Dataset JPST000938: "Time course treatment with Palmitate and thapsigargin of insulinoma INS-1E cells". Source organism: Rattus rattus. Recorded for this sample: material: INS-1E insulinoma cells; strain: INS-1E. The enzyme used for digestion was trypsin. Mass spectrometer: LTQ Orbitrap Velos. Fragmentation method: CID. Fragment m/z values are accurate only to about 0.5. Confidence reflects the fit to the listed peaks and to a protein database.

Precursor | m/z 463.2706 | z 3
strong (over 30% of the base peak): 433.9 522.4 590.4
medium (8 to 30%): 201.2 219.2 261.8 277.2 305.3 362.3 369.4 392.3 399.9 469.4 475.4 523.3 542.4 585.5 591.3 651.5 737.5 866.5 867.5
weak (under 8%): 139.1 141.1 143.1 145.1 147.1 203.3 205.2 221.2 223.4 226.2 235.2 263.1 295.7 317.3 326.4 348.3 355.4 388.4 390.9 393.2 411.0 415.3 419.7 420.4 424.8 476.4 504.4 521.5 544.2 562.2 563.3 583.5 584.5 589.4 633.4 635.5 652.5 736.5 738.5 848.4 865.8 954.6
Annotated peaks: y1^2 226.2, y2 522.4, y2^2 261.8, y3 651.5, y3^2 326.4, y4^2 399.9, b1 362.3, b2 475.4, b3 590.4, b4 737.5, b4^2 369.4, b5 866.5, b5^2 433.9, b6^2 469.4, y2-H2O 504.4, y3-H2O 633.4, b5-H2O^2 424.8, b2 13C 476.4, y2 13C 523.3, b3 13C 591.3, y3 13C 652.5, b4 13C 738.5, b5 13C 867.5
Suggested sequence: (+304.21)-GLDFEAK(+304.21)
Est. probability: 99%
Could also be: none close
PTMs: an iTRAQ 8-plex tag on the N-terminus and an iTRAQ 8-plex tag on K7; Molecular formula: C49[13C]14H102N14[15N]2O18; Precursor mass error: -4.9 ppm; Share of listed intensity explained: 71%; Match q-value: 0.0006; From protein: Cadherin-1 (Cdh1, Q9R0T4); Precursor neutral mass: 1386.790 Da